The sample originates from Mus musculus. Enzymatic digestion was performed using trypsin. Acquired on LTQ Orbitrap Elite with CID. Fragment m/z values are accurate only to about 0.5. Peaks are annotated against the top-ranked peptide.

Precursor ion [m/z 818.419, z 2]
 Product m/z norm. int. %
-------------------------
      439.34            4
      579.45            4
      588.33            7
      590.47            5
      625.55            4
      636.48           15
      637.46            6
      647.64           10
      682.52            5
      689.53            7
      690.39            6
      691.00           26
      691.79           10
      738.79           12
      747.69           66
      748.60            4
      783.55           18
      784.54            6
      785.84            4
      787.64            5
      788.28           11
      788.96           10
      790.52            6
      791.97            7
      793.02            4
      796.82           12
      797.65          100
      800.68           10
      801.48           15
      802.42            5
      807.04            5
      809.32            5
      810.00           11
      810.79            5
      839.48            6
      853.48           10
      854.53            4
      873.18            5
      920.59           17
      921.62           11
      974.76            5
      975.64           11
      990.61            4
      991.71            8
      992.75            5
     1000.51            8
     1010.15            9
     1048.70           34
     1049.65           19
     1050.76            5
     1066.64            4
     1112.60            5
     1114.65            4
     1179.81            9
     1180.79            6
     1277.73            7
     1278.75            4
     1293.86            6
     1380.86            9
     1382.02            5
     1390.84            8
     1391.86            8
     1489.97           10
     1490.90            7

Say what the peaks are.
579.45 y(5); 636.48 y(6) +G; 783.55 y(7) +F; 920.59 y(8) +H; 991.71 y(9) +A; 1048.70 y(10) +G; 1179.81 y(11) +M; 590.47 y(11)^2+; 1293.86 y(12) +N; 647.64 y(12)^2+; 1380.86 y(13) +S; 691.00 y(13)^2+; 747.69 y(14)^2+ +L; 588.33 b(5); 853.48 b(8) +GAH; 1000.51 b(9) +F; 1114.65 b(11) +GG; 1277.73 b(12) +Y; 1390.84 b(13) +L; 1489.97 b(14) +V; 439.34 b(4)-18; 637.46 y(6) iso1; 784.54 y(7) iso1; 854.53 b(8) iso1; 921.62 y(8) iso1; 992.75 y(9) iso1; 1049.65 y(10) iso1; 1180.79 y(11) iso1; 1278.75 b(12) iso1; 1382.02 y(13) iso1; 1391.86 b(13) iso1; 1490.90 b(14) iso1

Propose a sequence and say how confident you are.
[Carbamyl]-VLSNMGAHFGGYLVK - 0.85

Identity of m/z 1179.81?
The ion observed at m/z 1179.81 is y(11). It represents the last 11 residues (MGAHFGGYLVK), charge 1+.